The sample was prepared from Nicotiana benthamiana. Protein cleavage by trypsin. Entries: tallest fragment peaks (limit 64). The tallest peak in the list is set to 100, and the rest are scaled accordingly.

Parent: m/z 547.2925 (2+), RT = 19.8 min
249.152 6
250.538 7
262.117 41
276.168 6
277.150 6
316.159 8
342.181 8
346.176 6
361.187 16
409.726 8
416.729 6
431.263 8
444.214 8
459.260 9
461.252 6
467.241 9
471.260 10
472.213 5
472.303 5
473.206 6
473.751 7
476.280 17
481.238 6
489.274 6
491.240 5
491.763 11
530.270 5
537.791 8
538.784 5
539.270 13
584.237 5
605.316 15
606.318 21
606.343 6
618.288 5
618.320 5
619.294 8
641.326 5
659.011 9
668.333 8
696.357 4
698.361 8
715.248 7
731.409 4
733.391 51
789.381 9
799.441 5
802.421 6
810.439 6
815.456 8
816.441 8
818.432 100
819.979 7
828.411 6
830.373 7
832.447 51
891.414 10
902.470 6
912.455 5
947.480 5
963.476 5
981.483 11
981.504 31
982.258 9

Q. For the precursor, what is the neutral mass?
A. The value is 1092.570 Da, the product of (m/z − 1.00728) and 2.

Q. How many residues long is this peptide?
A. Peptide length = 9 residues.

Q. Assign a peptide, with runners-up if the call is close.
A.
1) FNVQELSTR: 0.90

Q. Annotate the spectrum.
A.
b2 262.117
y2 276.168
y3-17 346.176
b3 361.187
y7(2+) 416.729
y4-17 459.260
b4-17 472.213
y8(2+) 473.751
y4 476.280
y5 605.316
b5 618.288
y6 733.391
y7 832.447

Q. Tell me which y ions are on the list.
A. y2, y4, y5, y6, y7 and y8.